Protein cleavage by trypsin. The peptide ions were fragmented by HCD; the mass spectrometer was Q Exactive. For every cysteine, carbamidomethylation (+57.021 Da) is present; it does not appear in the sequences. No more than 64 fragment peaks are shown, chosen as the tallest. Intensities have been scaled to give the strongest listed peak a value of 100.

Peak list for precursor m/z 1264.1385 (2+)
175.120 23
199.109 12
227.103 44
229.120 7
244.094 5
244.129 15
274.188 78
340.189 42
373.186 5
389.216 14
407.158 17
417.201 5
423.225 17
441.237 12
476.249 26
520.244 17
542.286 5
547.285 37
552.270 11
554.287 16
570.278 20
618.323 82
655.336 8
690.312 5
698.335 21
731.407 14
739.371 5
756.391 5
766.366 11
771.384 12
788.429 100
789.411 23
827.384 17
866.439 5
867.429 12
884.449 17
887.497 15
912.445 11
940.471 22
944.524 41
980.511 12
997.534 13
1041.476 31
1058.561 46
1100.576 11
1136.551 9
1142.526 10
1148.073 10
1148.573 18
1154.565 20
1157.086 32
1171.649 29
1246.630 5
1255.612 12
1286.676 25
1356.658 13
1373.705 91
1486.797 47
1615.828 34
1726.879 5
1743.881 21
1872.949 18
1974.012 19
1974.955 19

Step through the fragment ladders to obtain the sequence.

The precursor is at m/z 1264.1385, its charge is 2+, and its neutral mass is 2526.262 Da.

Take water plus a proton (19.018) as the start and read the y series from the C-terminus:
y1 175.120: +156.102 = R
y2 274.188: +99.068 = V
y3 389.216: +115.028 = D
y4 476.249: +87.033 = S
y5 547.285: +71.036 = A
y6 618.323: +71.038 = A
y7 731.407: +113.084 = L/I
y8 788.429: +57.022 = G
y9 887.497: +99.068 = V
y10 944.524: +57.027 = G
y11 1058.561: +114.037 = N
y12 1171.649: +113.088 = L/I
y13 1286.676: +115.027 = D
y14 1373.705: +87.029 = S
y15 1486.797: +113.092 = L/I
y16 1615.828: +129.031 = E
y17 1743.881: +128.053 = Q
Difference between MH+ and the last y ion: 783.39 = a gap of unknown composition

b fragments, read from the N-terminus, starting with one proton (1.007):
b ion 554.287: +553.280 = a gap of unknown composition
b ion 655.336: +101.049 = T
b ion 912.445: +257.109 = possibly A + W, or E + Q
b ion 1041.476: +129.031 = E
b ion 1154.565: +113.089 = L/I

b 655.336 plus y 1743.881 differs from the neutral mass plus two protons by 129.06 = E

Combined: [553.280 Da]TEQELSDLNGVGLAASDVR. These steps give only the mass of each gap. Mass does not tell L from I, so L stands for either.

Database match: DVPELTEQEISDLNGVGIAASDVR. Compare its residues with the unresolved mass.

553.280 Da is DVPEL, whose residues add up to 553.275.
The whole peptide comes to 2526.245 Da, against 2526.262 measured.

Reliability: 99%
Fragment matches:
* 175.12 = y1
* 199.11 = PE-CO internal
* 227.10 = PE internal
* 229.12 = DL internal
* 274.19 = y2
* 340.19 = PEL internal
* 389.22 = y3
* 441.24 = PELT internal
* 476.25 = y4
* 547.29 = y5
* 554.29 = b5
* 570.28 = PELTE internal
* 618.32 = y6
* 655.34 = b6
* 698.34 = PELTEQ internal
* 731.41 = y7
* 766.37 = b7-H2O
* 788.43 = y8
* 887.50 = y9
* 912.45 = b8
* 944.52 = y10
* 1041.48 = b9
* 1058.56 = y11
* 1136.55 = b10-H2O
* 1148.07 = y22-H2O^2
* 1148.57 = y22-NH3^2
* 1154.57 = b10
* 1157.09 = y22^2
* 1171.65 = y12
* 1255.61 = precursor-NH3^2
* 1286.68 = y13
* 1373.71 = y14
* 1486.80 = y15
* 1615.83 = y16
* 1726.88 = y17-NH3
* 1743.88 = y17
* 1872.95 = y18